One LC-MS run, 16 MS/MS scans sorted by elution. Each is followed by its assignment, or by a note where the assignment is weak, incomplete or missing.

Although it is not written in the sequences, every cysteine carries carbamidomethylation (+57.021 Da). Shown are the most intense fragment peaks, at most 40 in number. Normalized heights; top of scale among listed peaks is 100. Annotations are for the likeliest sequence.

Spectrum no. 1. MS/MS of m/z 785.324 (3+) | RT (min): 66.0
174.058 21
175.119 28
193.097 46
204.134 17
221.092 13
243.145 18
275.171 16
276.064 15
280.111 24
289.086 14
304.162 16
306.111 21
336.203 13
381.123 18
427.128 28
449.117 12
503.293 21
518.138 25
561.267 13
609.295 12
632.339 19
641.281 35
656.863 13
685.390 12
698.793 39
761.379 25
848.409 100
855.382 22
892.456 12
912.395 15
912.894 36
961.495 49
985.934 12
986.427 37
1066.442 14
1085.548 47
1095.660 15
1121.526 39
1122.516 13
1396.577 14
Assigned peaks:
m/z 204.134: y(2)
m/z 275.171: y(3)
m/z 609.295: y(6)
m/z 892.456: y(9)
m/z 855.382: y(15)(2+)
m/z 912.894: y(16)(2+)
m/z 986.427: y(17)(2+)
m/z 1066.442: y(18)(2+)
m/z 221.092: b(2)
m/z 381.123: b(3)
m/z 193.097: a(2)
Match: GYCFDCEN(deam)RPCPSVGYNAGK picked at isotope +2
Conf.: probable, 90%
Next best: none close

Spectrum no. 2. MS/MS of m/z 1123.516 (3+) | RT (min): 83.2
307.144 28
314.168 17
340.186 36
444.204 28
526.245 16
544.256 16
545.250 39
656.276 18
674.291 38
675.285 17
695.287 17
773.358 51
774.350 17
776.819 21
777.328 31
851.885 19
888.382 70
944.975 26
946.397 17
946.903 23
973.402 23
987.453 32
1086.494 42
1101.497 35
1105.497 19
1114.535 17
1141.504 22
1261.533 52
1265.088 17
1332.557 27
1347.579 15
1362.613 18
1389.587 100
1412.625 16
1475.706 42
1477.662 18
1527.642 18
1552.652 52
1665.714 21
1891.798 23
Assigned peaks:
m/z 307.144: y(2)
m/z 444.204: y(3)
m/z 545.250: y(4)
m/z 674.291: y(5)
m/z 773.358: y(6)
m/z 888.382: y(7)
m/z 987.453: y(8)
m/z 1101.497: y(9)
m/z 1261.533: y(10)
m/z 1332.557: y(11)
m/z 1389.587: y(12)
m/z 695.287: y(12)(2+)
m/z 1552.652: y(13)
m/z 776.819: y(13)(2+)
m/z 1665.714: y(14)
m/z 1891.798: y(16)
m/z 314.168: b(3)
m/z 544.256: b(5)
m/z 973.402: b(9)
m/z 1086.494: b(10)
m/z 1475.706: b(13)
m/z 656.276: y(5)-H2O
m/z 526.245: b(5)-H2O
m/z 340.186: internal PEL
m/z 777.328: y(13)(2+) iso1
Match: IAETEEGENIKFNPELYGACNVDVETHCK picked at isotope +2
Conf.: probable, 85%
Next best: IAETEEGENIKFN(deam)PELYGACNVDVETHCK picked at isotope +1 (outside chance, 10%)

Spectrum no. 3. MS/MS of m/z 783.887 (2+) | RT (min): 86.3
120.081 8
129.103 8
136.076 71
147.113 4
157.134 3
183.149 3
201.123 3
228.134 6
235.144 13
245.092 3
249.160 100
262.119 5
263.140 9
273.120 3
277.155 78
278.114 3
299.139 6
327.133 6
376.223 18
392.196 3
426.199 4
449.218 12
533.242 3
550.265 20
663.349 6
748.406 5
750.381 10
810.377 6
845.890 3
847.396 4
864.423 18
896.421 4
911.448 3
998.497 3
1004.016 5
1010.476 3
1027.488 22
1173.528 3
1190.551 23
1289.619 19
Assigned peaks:
m/z 147.113: y(1)
m/z 392.196: y(3)
m/z 449.218: y(4)
m/z 550.265: y(5)
m/z 663.349: y(6)
m/z 750.381: y(7)
m/z 864.423: y(8)
m/z 1027.488: y(9)
m/z 1190.551: y(10)
m/z 1289.619: y(11)
m/z 277.155: b(2)
m/z 376.223: b(3)
m/z 129.103: y(1)-H2O
m/z 533.242: y(5)-NH3
m/z 847.396: y(8)-NH3
m/z 1173.528: y(10)-NH3
m/z 998.497: b(8)-H2O
m/z 249.160: a(2)
m/z 201.123: internal SI
m/z 235.144: internal VY-CO
m/z 263.140: internal VY
m/z 273.120: internal TGN
m/z 278.114: internal YN
m/z 299.139: internal YY-CO
m/z 327.133: internal YY
m/z 136.076: immonium Y
Match: YIVYYNSITGNMK picked at isotope +1
Conf.: secure, 99%
Next best: none close

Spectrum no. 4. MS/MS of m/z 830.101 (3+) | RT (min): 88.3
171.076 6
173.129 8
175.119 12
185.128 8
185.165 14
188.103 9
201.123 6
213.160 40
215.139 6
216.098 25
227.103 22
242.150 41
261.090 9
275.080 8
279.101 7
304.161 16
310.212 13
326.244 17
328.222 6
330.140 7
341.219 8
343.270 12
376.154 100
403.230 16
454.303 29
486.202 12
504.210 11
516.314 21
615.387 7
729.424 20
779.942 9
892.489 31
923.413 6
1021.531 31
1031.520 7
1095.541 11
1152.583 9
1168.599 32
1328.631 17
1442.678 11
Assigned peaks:
m/z 175.119: y(1)
m/z 779.942: y(14)(2+)
m/z 1095.541: y(19)(2+)
m/z 185.128: b(2)
Match: ALIEEEEDKRVWNLTSGGLATR picked at isotope +1
Conf.: uncertain, 60%
Next best: none close

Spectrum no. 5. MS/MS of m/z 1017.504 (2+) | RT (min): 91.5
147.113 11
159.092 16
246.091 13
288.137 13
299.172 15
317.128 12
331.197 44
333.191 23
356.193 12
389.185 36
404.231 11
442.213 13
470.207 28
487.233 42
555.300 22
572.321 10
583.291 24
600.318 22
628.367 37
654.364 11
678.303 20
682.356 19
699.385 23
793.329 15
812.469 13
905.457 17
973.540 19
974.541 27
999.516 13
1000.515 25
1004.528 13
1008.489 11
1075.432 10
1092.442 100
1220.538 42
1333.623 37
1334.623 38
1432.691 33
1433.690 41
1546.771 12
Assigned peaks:
m/z 147.113: y(1)
m/z 333.191: y(2)
m/z 404.231: y(3)
m/z 678.303: y(5)
m/z 793.329: y(6)
m/z 1092.442: y(9)
m/z 1220.538: y(10)
m/z 1333.623: y(11)
m/z 1432.691: y(12)
m/z 487.233: b(5)
m/z 600.318: b(6)
m/z 699.385: b(7)
m/z 812.469: b(8)
m/z 470.207: b(5)-NH3
m/z 583.291: b(6)-NH3
m/z 682.356: b(7)-NH3
m/z 572.321: a(6)
m/z 246.091: internal MN
m/z 299.172: internal NAI
m/z 317.128: internal MNA
m/z 159.092: immonium W
m/z 1334.623: y(11) iso1
m/z 1433.690: y(12) iso1
Match: GLMNAIVIKPSDDCNAWK picked at isotope +2
Conf.: secure, 99%
Next best: none close

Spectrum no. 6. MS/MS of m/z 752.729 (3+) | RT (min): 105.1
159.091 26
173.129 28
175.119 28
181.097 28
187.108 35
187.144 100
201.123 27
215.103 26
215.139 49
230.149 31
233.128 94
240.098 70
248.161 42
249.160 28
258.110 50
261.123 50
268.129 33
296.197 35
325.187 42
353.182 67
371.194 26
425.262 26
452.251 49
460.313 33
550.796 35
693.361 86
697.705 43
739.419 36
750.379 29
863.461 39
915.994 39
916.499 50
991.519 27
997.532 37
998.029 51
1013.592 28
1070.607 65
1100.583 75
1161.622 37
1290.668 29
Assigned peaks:
m/z 248.161: y(2)
m/z 460.313: y(4)
m/z 1013.592: y(9)
m/z 1070.607: y(10)
m/z 915.994: y(17)(2+)
m/z 997.532: y(18)(2+)
m/z 697.705: y(19)(3+)
m/z 261.123: b(2)
m/z 230.149: y(2)-H2O
m/z 233.128: a(2)
m/z 916.499: y(17)(2+) iso1
m/z 998.029: y(18)(2+) iso1
Match: YPYGTIEMTKGPEVIDVLTK picked at isotope +2
Conf.: probable, 90%
Next best: none close

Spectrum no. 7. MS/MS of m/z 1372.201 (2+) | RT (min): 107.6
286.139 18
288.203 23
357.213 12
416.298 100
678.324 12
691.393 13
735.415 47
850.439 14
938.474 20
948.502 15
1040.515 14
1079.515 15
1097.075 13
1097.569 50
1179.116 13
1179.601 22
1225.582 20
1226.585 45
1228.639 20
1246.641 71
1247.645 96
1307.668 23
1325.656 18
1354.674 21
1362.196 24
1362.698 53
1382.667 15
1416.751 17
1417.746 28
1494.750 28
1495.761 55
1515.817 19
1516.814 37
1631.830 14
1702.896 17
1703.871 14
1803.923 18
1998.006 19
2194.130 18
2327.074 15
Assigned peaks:
m/z 416.298: y(3)
m/z 735.415: y(6)
m/z 850.439: y(7)
m/z 1246.641: y(11)
m/z 1416.751: y(13)
m/z 1515.817: y(14)
m/z 1097.075: y(21)(2+)
m/z 286.139: b(3)
m/z 938.474: b(9)
m/z 1225.582: b(12)
m/z 1494.750: b(15)
m/z 1228.639: y(11)-H2O
m/z 1362.196: parent-NH3(2+)
m/z 1097.569: y(21)(2+) iso1
m/z 1226.585: b(12) iso1
m/z 1247.645: y(11) iso1
m/z 1362.698: parent-NH3(2+) iso1
m/z 1417.746: y(13) iso1
m/z 1495.761: b(15) iso1
m/z 1516.814: y(14) iso1
Match: IGDVYPVGHTADVGIPGLEDFGDLRK picked at isotope +3
Conf.: probable, 90%
Next best: none close

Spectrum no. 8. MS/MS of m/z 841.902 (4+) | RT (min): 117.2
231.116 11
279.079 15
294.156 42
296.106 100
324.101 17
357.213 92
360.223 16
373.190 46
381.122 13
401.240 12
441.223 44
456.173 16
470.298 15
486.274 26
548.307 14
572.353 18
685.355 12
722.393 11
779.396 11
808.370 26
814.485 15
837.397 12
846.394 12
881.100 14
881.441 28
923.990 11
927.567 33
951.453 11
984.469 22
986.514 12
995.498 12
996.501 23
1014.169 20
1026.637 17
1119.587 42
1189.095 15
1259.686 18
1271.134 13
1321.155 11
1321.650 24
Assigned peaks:
m/z 360.223: y(4)
m/z 814.485: y(8)
m/z 927.567: y(9)
m/z 1026.637: y(10)
m/z 923.990: y(16)(2+)
m/z 1189.095: y(20)(2+)
m/z 1321.155: y(22)(2+)
m/z 881.100: y(22)(3+)
m/z 1014.169: y(26)(3+)
m/z 324.101: b(2)
m/z 381.122: b(3)
m/z 296.106: a(2)
m/z 837.397: parent-NH3(4+)
m/z 881.441: y(22)(3+) iso1
m/z 1321.650: y(22)(2+) iso1
Match: CYGDNITYTDWQKDNYYHVINQLVGGVK picked at isotope +1
Conf.: probable, 85%
Next best: none close

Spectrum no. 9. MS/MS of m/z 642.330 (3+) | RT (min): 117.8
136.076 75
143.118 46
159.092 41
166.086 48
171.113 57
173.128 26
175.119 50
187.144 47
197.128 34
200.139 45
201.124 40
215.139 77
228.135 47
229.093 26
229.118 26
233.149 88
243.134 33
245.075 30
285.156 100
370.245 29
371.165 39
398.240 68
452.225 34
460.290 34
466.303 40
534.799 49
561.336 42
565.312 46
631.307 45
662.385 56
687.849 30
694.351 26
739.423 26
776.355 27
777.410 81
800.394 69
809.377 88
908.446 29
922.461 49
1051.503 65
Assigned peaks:
m/z 175.119: y(1)
m/z 460.290: y(4)
m/z 561.336: y(5)
m/z 662.385: y(6)
m/z 777.410: y(7)
m/z 908.446: y(8)
m/z 171.113: b(2)
m/z 143.118: a(2)
m/z 285.156: internal VGQ
Match: AVVGQVAEDFMDTTTALR picked at isotope +1
Conf.: probable, 90%
Next best: none close

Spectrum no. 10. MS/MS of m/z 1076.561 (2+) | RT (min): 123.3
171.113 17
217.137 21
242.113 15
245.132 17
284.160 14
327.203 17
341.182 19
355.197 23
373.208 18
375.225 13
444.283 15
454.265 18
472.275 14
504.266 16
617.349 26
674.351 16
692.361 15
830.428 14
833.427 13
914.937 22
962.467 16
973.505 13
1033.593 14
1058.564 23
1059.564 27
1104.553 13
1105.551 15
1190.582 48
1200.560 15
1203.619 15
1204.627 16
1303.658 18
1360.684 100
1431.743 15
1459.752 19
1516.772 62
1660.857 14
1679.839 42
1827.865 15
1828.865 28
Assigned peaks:
m/z 375.225: y(3)
m/z 504.266: y(4)
m/z 617.349: y(5)
m/z 833.427: y(7)
m/z 962.467: y(8)
m/z 1190.582: y(10)
m/z 1303.658: y(11)
m/z 1360.684: y(12)
m/z 1459.752: y(13)
m/z 1516.772: y(14)
m/z 1679.839: y(15)
m/z 171.113: b(2)
m/z 472.275: b(5)
m/z 692.361: b(7)
m/z 341.182: b(4)-H2O
m/z 454.265: b(5)-H2O
m/z 674.351: b(7)-H2O
m/z 444.283: a(5)
m/z 327.203: internal GVGI
m/z 373.208: internal ASTL
Match: VASTLYGVGILDETDLEDIK picked at isotope +1
Conf.: secure, 99%
Next best: none close

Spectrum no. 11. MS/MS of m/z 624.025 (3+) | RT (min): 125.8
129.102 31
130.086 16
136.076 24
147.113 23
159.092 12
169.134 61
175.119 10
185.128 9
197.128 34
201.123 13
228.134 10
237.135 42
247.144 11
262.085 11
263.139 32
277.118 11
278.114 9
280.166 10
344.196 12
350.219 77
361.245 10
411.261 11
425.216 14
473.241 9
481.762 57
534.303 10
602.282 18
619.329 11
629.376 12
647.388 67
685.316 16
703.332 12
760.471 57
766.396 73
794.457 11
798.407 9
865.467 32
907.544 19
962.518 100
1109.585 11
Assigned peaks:
m/z 147.113: y(1)
m/z 361.245: y(3)
m/z 619.329: y(5)
m/z 766.396: y(6)
m/z 865.467: y(7)
m/z 962.518: y(8)
m/z 481.762: y(8)(2+)
m/z 1109.585: y(9)
m/z 237.135: b(2)
m/z 350.219: b(3)
m/z 534.303: b(5)
m/z 647.388: b(6)
m/z 760.471: b(7)
m/z 907.544: b(8)
m/z 129.102: y(1)-H2O
m/z 130.086: y(1)-NH3
m/z 629.376: b(6)-H2O
m/z 169.134: internal PV-CO
m/z 197.128: internal PV
m/z 201.123: internal SL
m/z 247.144: internal VF
m/z 277.118: internal FE
m/z 344.196: internal FPV
m/z 411.261: internal IPSL
m/z 473.241: internal PVFE
m/z 602.282: internal PVFEE
m/z 703.332: internal PVFEET
Match: VHIPSLLFPVFEETIK picked at isotope +1
Conf.: secure, 99%
Next best: none close

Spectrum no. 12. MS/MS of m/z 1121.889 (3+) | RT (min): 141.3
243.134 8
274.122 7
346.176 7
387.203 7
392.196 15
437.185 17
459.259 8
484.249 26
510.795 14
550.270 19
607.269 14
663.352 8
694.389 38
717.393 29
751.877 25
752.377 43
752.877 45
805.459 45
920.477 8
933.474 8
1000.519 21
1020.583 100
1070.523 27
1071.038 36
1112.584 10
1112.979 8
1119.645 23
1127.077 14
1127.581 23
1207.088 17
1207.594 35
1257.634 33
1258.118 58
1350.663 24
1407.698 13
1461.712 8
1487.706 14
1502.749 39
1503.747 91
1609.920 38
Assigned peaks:
m/z 387.203: y(3)
m/z 484.249: y(4)
m/z 694.389: y(6)
m/z 1020.583: y(9)
m/z 510.795: y(9)(2+)
m/z 1119.645: y(10)
m/z 1609.920: y(14)
m/z 805.459: y(14)(2+)
m/z 920.477: y(16)(2+)
m/z 1071.038: y(19)(2+)
m/z 1127.581: y(20)(2+)
m/z 1207.594: y(21)(2+)
m/z 1258.118: y(22)(2+)
m/z 1407.698: y(24)(2+)
m/z 1487.706: y(25)(2+)
m/z 550.270: b(4)
m/z 663.352: b(5)
m/z 274.122: internal CL
m/z 392.196: internal PFF
m/z 437.185: internal LYC
Match: LLYCLWTCLGQ(deam)DDDPFFVVPTKPLPPDR
Conf.: favoured, 80%
Next best: LLYCLWTCLGQDDDPFFVVPTKPLPPDR picked at isotope +1 (outside chance, 10%)

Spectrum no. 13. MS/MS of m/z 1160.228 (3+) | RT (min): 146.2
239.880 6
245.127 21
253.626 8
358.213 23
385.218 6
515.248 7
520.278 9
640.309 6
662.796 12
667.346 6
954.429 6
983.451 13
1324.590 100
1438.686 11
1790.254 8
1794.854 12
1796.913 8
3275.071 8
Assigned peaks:
m/z 983.451: y(8)
m/z 1324.590: y(11)
m/z 662.796: y(11)(2+)
m/z 1794.854: y(15)
m/z 515.248: b(5)
m/z 245.127: a(3)
m/z 358.213: internal LPF
Match: SGQEITLEEDPELQLPFLLPEDGYSCEVIR picked at isotope +2
Conf.: uncertain, 40%
Next best: SGQEITLEEDPELQ(deam)LPFLLPEDGYSCEVIR picked at isotope +1 (outside chance, 15%)

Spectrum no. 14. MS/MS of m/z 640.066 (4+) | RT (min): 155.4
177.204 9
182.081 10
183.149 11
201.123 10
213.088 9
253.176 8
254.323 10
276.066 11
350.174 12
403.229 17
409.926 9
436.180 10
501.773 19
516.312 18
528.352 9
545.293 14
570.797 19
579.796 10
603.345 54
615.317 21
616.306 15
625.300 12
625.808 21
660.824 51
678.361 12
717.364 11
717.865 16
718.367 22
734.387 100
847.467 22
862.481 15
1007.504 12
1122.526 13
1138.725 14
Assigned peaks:
m/z 403.229: y(3)
m/z 516.312: y(4)
m/z 603.345: y(5)
m/z 734.387: y(6)
m/z 847.467: y(7)
m/z 1007.504: y(8)
m/z 1122.526: y(9)
m/z 501.773: b(10)(2+)
m/z 545.293: b(11)(2+)
m/z 625.300: b(12)(2+)
m/z 660.824: b(13)(2+)
m/z 717.364: b(14)(2+)
m/z 616.306: b(12)-H2O(2+)
m/z 201.123: internal LS
m/z 213.088: internal DP
m/z 276.066: internal DC
m/z 625.808: b(12)(2+) iso1
m/z 717.865: b(14)(2+) iso1
m/z 718.367: b(14)(2+) iso2
Match: KGSGPHIDPLSCALDCIMSLLDR picked at isotope +2
Conf.: secure, 99%
Next best: none close

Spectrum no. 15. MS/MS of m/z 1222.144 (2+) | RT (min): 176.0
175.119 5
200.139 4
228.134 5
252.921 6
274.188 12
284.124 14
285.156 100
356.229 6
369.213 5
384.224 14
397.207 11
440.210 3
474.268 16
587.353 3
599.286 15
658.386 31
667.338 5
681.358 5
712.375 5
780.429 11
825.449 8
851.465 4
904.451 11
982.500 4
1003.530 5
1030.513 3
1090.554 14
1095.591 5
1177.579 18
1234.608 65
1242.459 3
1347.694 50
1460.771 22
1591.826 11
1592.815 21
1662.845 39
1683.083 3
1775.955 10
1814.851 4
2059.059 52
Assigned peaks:
m/z 175.119: y(1)
m/z 274.188: y(2)
m/z 474.268: y(4)
m/z 587.353: y(5)
m/z 658.386: y(6)
m/z 904.451: y(8)
m/z 1003.530: y(9)
m/z 1090.554: y(10)
m/z 1177.579: y(11)
m/z 1234.608: y(12)
m/z 1347.694: y(13)
m/z 1460.771: y(14)
m/z 1591.826: y(15)
m/z 1662.845: y(16)
m/z 1775.955: y(17)
m/z 2059.059: y(20)
m/z 285.156: b(3)
m/z 384.224: b(4)
m/z 667.338: b(7)
m/z 780.429: b(8)
m/z 851.465: b(9)
m/z 982.500: b(10)
m/z 1095.591: b(11)
m/z 356.229: a(4)
m/z 200.139: internal VQ-CO
m/z 228.134: internal VQ
m/z 284.124: internal PDA
m/z 397.207: internal PDAI
m/z 599.286: internal PDAIAM
Match: GVQVPDAIAMIIGSSVMDAIAEVR picked at isotope +1
Conf.: secure, 99%
Next best: none close

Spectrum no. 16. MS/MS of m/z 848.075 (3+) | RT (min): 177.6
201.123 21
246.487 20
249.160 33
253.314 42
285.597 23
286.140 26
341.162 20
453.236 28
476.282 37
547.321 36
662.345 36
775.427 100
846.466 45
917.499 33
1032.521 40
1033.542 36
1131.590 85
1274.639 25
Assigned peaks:
m/z 476.282: y(4)
m/z 547.321: y(5)
m/z 662.345: y(6)
m/z 775.427: y(7)
m/z 846.466: y(8)
m/z 917.499: y(9)
m/z 1032.521: y(10)
m/z 1131.590: y(11)
m/z 249.160: a(2)
m/z 286.140: internal VDA
Match: YIDMSSTAFYMVVDAAIDAITSR picked at isotope +2
Conf.: probable, 90%
Next best: none close

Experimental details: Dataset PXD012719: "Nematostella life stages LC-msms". Taxon: Nematostella vectensis. enzyme=trypsin. MS/MS on Q Exactive, fragmentation by HCD.